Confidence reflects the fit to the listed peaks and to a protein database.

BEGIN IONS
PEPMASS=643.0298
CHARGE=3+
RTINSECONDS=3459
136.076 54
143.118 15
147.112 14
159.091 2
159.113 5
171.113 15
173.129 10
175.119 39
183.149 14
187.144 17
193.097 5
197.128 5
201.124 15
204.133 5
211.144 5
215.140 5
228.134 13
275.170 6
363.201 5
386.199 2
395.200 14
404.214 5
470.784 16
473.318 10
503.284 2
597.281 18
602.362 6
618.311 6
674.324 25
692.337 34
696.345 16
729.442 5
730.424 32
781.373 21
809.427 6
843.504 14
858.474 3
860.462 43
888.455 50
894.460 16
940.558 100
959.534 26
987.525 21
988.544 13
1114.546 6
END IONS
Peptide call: DRLGYSPVVPLQEGIKR
Confidence: confident, 99%
Next best: none in contention
Molecular formula: C86H143N25O25
Calculated mass: 1926.0687 Da
Precursor mass error: -0.6 ppm
Bond coverage: 9 of 16
Measured neutral mass: 1926.068 Da
Stretches of unproven order: D1-S6, G14-K16
Peak assignments:
  136.076 imm Y
  143.118 int. LG-CO
  171.113 int. LG
  175.119 y1
  183.149 int. PL-CO
  197.128 int. PV
  211.144 int. PL
  386.199 b7-H2O++
  395.200 b7++
  470.784 y8++
  473.318 y4
  602.362 y5
  674.324 b6-H2O
  692.337 b6
  730.424 y6
  843.504 y7
  860.462 a8
  888.455 b8
  940.558 y8
  959.534 a9
  987.525 b9

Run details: The origin of the sample is Arabidopsis thaliana. The study sought candidate interactors of post-Golgi Rab GTPases in Arabidopsis roots. GFP-tagged RAB-A5c, RAB-A2a and RAB-G3f were pulled down with anti-GFP beads from crosslinked microsomes, with untagged wild-type Col-0 plants as control, about three replicates per line. Interactor lists were ranked by comparing the proteomes. The sample: strain: Col-0; material: roots; treatment: naphthyl acetic acid; dose: 5 µM; time: 3 days after treatment (17 days growth); medium: 0.3x Murashige and Skoog, 1% sucrose, liquid; extract: anti-GFP co-immunoprecipitation of crosslinked microsomes. Proteolytic enzyme: trypsin. The instrument used was Q Exactive.